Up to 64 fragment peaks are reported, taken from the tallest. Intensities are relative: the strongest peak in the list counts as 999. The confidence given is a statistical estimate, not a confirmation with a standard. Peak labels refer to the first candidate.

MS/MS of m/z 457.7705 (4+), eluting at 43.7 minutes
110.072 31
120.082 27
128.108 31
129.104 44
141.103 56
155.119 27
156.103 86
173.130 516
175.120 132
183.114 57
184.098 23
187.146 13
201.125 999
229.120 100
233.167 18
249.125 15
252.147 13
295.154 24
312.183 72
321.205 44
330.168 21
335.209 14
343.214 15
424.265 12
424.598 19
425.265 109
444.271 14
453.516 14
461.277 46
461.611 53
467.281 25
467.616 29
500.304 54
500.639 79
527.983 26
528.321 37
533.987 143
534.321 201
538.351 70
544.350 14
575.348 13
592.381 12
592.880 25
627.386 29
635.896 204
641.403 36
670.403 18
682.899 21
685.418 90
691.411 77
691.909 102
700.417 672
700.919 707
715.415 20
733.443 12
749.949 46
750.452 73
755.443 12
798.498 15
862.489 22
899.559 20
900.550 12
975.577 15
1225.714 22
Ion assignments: y(1) = 175.120 | y(2) = 312.183 | y(3) = 425.265 | y(4) = 538.351 | y(5) = 685.418 | y(5)^2 = 343.214 | y(6) = 798.498 | y(7) = 899.559 | y(9)^2 = 592.381 | y(10)^2 = 635.896 | y(10)^3 = 424.265 | y(11)^2 = 700.417 | y(11)^3 = 467.281 | y(12)^2 = 749.949 | y(12)^3 = 500.304 | y(13)^3 = 533.987 | b(2) = 229.120 | b(3) = 330.168 | y(2)-17 = 295.154 | y(10)-17^2 = 627.386 | y(11)-18^2 = 691.411 | y(11)-17^2 = 691.909 | a(2) = 201.125 | precursor-17^4 = 453.516 | immonium H = 110.072 | immonium F = 120.082 | y(11)^3 M+1 = 467.616 | y(12)^3 M+1 = 500.639 | y(13)^3 M+1 = 534.321 | y(11)^2 M+1 = 700.919 | y(12)^2 M+1 = 750.452
Peptide: DITVESKRTIFLLHR
Confidence: very strong, 99%
Chemical formula: C82H138N24O23; Calculated mass: 1827.0367 Da; Error: +8.9 ppm; Observed mass: 1827.053 Da; Order not shown by the fragments: D1-I2, K7-R8

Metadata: Organism(s): Homo sapiens. The enzyme used for digestion was trypsin. Fragmentation technique: HCD.